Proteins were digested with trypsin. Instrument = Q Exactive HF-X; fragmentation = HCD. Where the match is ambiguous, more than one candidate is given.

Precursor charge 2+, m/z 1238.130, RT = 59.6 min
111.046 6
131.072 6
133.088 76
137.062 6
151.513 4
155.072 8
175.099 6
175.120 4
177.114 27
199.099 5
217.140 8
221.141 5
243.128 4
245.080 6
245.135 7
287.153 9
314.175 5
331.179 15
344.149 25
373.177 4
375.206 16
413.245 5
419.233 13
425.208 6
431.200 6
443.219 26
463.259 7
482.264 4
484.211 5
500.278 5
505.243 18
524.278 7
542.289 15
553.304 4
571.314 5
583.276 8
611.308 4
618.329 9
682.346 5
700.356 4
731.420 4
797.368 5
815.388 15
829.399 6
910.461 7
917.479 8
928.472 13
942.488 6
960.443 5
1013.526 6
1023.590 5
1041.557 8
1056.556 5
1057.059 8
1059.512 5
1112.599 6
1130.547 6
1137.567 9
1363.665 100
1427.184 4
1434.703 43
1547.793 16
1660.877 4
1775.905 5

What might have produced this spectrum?
EDVVVSADLLAPEGYGEIIGGSER
P(correct): 99%

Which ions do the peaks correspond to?
y1 +R	175.120
y5	505.243
y6 +I	618.329
y7 +I	731.420
y9 +GE	917.479
y11 +GY	1137.567
y13 +PE	1363.665
y14 +A	1434.703
y15 +L	1547.793
y16 +L	1660.877
y17 +D	1775.905
b2 +ED	245.080
b3 +V	344.149
b4 +V	443.219
b5 +V	542.289
b7 +SA	700.356
b8 +D	815.388
b9 +L	928.472
b10 +L	1041.557
b11 +A	1112.599
b4-H2O	425.208
b5-H2O	524.278
b6-H2O	611.308
b7-H2O	682.346
b9-H2O	910.461
internal DVV	314.175
internal VSAD	373.177
internal DVVV	413.245

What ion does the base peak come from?
At m/z 1363.665 the ion is y13, which denotes the last 13 residues (PEGYGEIIGGSER), charge 1+.

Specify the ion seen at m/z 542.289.
m/z 542.289: b5, the first 5 residues (EDVVV), charge 1+.

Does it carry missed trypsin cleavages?
No missed sites.

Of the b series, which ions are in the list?
b2, b3, b4, b5, b7, b8, b9, b10 and b11.